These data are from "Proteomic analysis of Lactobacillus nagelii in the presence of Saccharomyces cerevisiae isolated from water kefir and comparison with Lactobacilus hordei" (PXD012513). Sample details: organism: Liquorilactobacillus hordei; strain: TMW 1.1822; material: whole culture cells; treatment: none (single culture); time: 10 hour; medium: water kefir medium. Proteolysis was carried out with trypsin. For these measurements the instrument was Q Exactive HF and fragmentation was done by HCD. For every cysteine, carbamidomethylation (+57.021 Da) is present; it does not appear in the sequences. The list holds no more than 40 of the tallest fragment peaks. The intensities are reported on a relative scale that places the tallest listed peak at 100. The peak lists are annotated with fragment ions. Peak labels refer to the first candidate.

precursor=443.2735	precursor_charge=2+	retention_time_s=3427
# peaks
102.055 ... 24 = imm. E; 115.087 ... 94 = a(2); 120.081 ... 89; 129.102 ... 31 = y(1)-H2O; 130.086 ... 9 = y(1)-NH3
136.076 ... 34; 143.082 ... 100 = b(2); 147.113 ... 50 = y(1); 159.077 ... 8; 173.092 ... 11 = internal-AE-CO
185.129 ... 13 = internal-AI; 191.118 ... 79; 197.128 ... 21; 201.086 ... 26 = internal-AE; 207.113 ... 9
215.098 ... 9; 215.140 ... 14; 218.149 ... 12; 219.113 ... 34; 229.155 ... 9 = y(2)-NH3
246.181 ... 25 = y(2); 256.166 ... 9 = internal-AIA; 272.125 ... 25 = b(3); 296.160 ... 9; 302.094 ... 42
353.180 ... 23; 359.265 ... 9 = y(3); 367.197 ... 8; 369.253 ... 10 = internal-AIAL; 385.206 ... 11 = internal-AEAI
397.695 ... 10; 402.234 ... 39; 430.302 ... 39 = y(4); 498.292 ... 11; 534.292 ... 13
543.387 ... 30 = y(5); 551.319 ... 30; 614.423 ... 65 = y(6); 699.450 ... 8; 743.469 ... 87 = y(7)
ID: AAEAIALVK, probability 0.99
Modifications: none; Formula: C40H72N10O12; Error: -0.8 ppm; Neutral mass: 884.532 Da; Termini: one end was not made by the enzyme